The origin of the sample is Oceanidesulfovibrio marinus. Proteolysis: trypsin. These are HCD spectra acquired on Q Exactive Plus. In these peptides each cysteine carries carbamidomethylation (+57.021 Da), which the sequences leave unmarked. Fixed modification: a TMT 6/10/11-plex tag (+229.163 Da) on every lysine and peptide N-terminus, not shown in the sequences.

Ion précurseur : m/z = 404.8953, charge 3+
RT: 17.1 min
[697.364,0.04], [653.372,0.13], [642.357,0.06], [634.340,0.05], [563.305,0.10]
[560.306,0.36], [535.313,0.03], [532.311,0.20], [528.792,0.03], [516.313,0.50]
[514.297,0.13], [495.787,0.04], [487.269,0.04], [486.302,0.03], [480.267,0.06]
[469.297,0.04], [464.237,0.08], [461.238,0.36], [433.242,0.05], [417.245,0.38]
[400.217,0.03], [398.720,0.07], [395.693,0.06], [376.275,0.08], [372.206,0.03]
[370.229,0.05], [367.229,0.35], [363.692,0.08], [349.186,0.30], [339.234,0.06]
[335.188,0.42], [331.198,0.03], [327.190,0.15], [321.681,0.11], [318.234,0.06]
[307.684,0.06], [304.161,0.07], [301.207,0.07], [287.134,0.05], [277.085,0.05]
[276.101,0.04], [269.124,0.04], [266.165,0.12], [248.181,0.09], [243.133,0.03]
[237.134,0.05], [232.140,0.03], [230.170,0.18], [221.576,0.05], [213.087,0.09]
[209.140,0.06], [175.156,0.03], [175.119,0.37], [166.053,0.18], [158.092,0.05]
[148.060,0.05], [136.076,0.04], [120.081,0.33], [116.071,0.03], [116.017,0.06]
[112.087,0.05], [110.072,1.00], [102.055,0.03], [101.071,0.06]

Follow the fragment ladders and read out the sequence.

The precursor ion (m/z 404.8953, charge 3+) has a neutral mass of 1211.664 Da.

y ions, from the C-terminus, starting at water plus a proton (19.018):
y1 175.119: +156.101 = R
y2 304.161: +129.042 = E
y3 417.245: +113.084 = L/I
y4 516.313: +99.068 = V
y5 653.372: +137.059 = H
Intact peptide (MH+) less the final y ion: 559.30 = a gap, not read here

b ladder, starting at 1.007 for a proton, read from the N-terminus:
b1 301.207: +300.200 = A with the terminal +229.16
b2 461.238: +160.031 = C(+57.02)
b3 560.306: +99.068 = V
b4 697.364: +137.058 = H

Answer: the peptide is ACVHVLER, with calculated mass 1211.665 Da. These steps cannot tell L from I.

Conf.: 99%
Peak assignments: 102.055: immonium E, 110.072: immonium H, 112.087: immonium R-NH3, 158.092: y1-NH3, 175.119: y1, 209.140: int VH-CO, 230.170: intact tag, 237.134: int VH, 243.133: int LE, 287.134: y2-NH3, 301.207: b1, 304.161: y2, 327.190: y5^2+, 349.186: b4^2+, 398.720: b5^2+, 400.217: y3-NH3, 417.245: y3, 433.242: a2, 461.238: b2, 516.313: y4, 532.311: a3, 560.306: b3, 653.372: y5, 697.364: b4